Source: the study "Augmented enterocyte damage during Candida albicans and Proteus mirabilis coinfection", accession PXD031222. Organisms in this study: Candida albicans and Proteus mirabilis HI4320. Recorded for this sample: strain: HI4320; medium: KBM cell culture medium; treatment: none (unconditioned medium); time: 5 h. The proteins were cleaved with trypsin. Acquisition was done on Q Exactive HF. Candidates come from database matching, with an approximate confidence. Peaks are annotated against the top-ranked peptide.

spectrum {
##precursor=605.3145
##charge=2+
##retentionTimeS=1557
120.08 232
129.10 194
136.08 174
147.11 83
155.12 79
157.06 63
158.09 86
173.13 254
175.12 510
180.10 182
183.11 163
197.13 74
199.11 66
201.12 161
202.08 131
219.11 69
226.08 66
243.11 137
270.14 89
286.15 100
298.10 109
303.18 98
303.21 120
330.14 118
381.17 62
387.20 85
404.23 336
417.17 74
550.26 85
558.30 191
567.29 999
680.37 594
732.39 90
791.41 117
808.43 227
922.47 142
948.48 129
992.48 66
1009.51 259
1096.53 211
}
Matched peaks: y1 +R = 175.12 | y2 +Q = 303.18 | y3 +T = 404.23 | y4 +Y = 567.29 | y5 +I = 680.37 | y6 +Q = 808.43 | y7 +N = 922.47 | y8 +S = 1009.51 | y9 +S = 1096.53 | b2 +LS = 201.12 | y1-NH3 = 158.09 | y2-NH3 = 286.15 | y3-NH3 = 387.20 | y4-NH3 = 550.26 | y6-NH3 = 791.41 | y8-NH3 = 992.48 | b2-H2O = 183.11 | b3-H2O = 270.14 | a2 = 173.13 | internal SN = 202.08 | internal NQ = 243.11 | internal SNQ = 330.14 | internal SSNQ = 417.17 | imm(Y) = 136.08
Proposed sequence: LSSNQIYTQR (confident, 99%)
Modified residues: none
Elemental formula: C51H84N16O18
Intensity explained: 74%
Source protein: Flagellar hook-associated protein 3 (Hook-filament junction protein) (flgL, B4EYM9)
Residues: 3-12
Organism: Proteus mirabilis
Neutral mass: 1208.614 Da